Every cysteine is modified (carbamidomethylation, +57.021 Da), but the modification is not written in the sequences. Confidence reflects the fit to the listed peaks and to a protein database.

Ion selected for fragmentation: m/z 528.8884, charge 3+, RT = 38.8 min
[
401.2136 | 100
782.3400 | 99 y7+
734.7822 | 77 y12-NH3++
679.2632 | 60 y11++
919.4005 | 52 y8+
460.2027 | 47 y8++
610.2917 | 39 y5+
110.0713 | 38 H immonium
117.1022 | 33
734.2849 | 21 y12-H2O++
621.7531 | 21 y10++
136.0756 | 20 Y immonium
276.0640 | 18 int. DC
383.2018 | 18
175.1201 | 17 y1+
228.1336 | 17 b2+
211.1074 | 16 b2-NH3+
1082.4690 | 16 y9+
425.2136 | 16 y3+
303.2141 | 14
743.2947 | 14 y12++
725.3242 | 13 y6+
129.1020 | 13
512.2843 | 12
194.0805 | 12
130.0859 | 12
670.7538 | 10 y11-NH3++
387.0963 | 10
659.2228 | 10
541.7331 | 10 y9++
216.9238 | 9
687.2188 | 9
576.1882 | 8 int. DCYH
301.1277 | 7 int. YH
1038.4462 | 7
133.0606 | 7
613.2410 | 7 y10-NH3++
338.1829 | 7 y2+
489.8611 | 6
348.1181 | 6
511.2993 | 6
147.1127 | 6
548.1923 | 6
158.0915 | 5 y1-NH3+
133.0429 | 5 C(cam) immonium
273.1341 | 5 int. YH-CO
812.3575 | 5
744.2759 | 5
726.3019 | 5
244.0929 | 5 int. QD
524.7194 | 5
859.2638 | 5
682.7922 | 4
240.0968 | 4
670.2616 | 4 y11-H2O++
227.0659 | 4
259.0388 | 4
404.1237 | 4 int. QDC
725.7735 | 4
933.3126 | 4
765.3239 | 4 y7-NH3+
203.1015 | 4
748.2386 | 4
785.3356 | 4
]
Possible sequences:
- VQDCYHGDGQSYR	99%
Modified residues: only the fixed ones
Molecular formula: C65H93N21O24S
Monoisotopic mass: 1583.6423 Da
Precursor error: +0.7 ppm
Bond coverage: 11 of 12
Measured neutral mass: 1583.643 Da

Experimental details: Taxon: Homo sapiens. The sample: material: wound fluid; clinical group: fingertip amputation wound; treatment: silicone finger cap. Proteolytic enzyme: trypsin. The instrument in this experiment was Q Exactive HF.